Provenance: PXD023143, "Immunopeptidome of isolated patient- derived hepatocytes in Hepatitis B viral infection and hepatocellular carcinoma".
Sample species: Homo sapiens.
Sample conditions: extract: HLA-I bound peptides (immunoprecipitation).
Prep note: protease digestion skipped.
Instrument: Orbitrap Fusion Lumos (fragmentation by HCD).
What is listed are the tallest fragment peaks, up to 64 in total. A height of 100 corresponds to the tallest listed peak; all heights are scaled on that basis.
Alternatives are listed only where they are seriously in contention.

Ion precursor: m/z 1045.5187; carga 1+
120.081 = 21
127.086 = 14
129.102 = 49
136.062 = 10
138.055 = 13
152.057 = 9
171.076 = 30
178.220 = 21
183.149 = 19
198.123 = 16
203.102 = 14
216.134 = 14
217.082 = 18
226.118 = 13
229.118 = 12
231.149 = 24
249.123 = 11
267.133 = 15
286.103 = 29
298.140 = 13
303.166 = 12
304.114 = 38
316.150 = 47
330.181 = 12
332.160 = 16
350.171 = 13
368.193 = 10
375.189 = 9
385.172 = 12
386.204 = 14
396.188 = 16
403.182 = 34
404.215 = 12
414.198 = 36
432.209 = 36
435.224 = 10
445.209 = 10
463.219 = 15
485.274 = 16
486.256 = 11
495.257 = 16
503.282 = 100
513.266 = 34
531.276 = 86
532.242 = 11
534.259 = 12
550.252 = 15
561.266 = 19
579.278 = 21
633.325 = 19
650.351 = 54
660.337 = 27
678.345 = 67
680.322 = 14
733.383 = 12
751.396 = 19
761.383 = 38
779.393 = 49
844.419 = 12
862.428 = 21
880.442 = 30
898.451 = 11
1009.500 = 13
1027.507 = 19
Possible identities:
- KSSEVFTTF | 99%
Modifications: none; Molecular formula: C48H72N10O16; Monoisotopic mass: 1044.5128 Da; Share of listed intensity explained: 61%; Backbone bonds with an ion: 7 of 8; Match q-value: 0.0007; Species: Homo sapiens; Precursor neutral mass: 1044.511 Da; Residues the ladder does not order: K1-S2
Fragment matches:
  503.282 a5+
  531.276 b5+
  678.345 b6+
  650.351 a6+
  779.393 b7+
  316.150 internal SEV
  304.114 internal SSE
  761.383 b7-H2O+
  414.198 b4-H2O+
  432.209 b4+
  403.182 internal SSEV
  513.266 b5-H2O+
  880.442 b8+
  286.103 internal SSE-H2O
  660.337 b6-H2O+
  862.428 b8-H2O+
  120.081 imm. F
  1027.507 precursor-H2O+
  751.396 a7+
  463.219 internal SEVF
  267.133 y2+
  216.134 b2+
  350.171 y3-H2O+
  298.140 internal SEV-H2O
  404.215 a4+
  303.166 b3+
  249.123 y2-H2O+